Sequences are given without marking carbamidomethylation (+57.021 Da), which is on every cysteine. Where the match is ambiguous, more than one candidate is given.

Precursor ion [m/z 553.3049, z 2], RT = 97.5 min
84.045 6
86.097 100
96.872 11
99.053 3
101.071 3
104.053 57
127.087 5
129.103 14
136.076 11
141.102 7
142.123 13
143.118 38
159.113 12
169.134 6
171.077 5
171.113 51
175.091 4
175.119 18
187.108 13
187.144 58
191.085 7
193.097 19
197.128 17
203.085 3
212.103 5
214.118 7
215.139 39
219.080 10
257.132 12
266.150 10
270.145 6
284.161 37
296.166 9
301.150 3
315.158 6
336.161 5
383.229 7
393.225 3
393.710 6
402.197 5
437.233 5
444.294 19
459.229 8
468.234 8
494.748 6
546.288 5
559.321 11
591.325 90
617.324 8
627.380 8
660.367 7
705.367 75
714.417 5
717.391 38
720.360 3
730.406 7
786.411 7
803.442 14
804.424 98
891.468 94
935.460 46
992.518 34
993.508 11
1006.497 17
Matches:
- ITSVNPTFAR, 99%
Molecular formula: C49H80N14O15
Calculated mass: 1104.5928 Da
Cleavages seen: 6 of 9
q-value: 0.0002
Fragment ions: 86.10 is imm(L/I), 159.11 is SV-CO internal, 175.12 is y_1, 187.11 is SV internal, 187.14 is a_2, 197.13 is b_2-H2O, 212.10 is NP internal, 214.12 is VN internal, 215.14 is b_2, 284.16 is b_3-H2O, 296.17 is y_5++, 301.15 is SVN internal, 383.23 is b_4-H2O, 393.23 is y_3, 402.20 is TSVN internal, 437.23 is y_8-H2O++, 591.33 is y_5, 705.37 is y_6, 891.47 is y_8, 992.52 is y_9

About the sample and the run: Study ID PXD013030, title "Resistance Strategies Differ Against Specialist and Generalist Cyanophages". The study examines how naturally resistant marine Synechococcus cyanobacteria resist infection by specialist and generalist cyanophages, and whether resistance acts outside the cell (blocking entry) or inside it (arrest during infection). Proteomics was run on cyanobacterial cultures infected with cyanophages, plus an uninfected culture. Experimental condition: organism: Synechococcus; treatment: cyanophage infection. Digestion: trypsin. Instrument and fragmentation method: Q Exactive, HCD.